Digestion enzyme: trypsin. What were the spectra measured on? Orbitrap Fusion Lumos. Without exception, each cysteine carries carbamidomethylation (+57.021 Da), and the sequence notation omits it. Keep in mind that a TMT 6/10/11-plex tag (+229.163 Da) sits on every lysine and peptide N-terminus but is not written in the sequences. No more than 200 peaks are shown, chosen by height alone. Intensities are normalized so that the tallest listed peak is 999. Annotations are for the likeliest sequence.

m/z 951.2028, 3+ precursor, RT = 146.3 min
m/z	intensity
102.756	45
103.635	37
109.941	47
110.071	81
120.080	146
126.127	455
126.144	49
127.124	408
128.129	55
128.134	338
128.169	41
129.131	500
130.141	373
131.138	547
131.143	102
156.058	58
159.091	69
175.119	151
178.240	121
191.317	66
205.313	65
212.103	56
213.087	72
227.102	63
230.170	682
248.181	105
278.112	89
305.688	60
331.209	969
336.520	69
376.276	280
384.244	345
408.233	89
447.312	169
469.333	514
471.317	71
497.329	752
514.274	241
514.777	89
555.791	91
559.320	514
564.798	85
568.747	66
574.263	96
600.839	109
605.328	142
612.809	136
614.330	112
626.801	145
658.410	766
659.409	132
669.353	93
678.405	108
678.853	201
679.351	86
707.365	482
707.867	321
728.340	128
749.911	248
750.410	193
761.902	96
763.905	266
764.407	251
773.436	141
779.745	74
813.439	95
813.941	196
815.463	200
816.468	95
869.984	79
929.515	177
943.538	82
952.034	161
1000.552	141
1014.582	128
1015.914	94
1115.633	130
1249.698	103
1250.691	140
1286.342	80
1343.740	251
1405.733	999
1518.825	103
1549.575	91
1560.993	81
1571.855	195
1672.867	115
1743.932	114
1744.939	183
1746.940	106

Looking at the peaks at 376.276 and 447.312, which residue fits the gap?
That is a gap of 71.036, so it matches alanine (A) (residue mass 71.037).

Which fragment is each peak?
- y1, 376.28
- y2, 447.31
- y4, 658.41
- y5, 773.44
- b4, 678.41
- b5, 815.46
- b5++, 408.23
- b7++, 514.27
- b8++, 564.80
- b9++, 614.33
- b10++, 678.85
- b11++, 707.37
- b12++, 763.91
- b13++, 813.44
- b14++, 869.98
- b8-H2O++, 555.79
- b9-H2O++, 605.33
- imm H, 110.07
- tag ion, 230.17
- reporter, 126.13
- reporter, 127.12
- reporter, 128.13
- reporter, 128.13
- reporter, 129.13
- reporter, 130.14
- reporter, 131.14
- reporter, 131.14
- b7++ isotope, 514.78
- y4 isotope, 659.41
- b10++ isotope, 679.35
- b11++ isotope, 707.87
- b12++ isotope, 764.41
- b5 isotope, 816.47

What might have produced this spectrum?
YALTHPDTVEGLVLINIDPNAK (confidence 0.99)

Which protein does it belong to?
NDRG family member 2 (NDRG2, A0ABI7Y0K3), residues 175 to 196.

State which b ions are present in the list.
b4, b5, b7, b8, b9, b10, b11, b12, b13 and b14.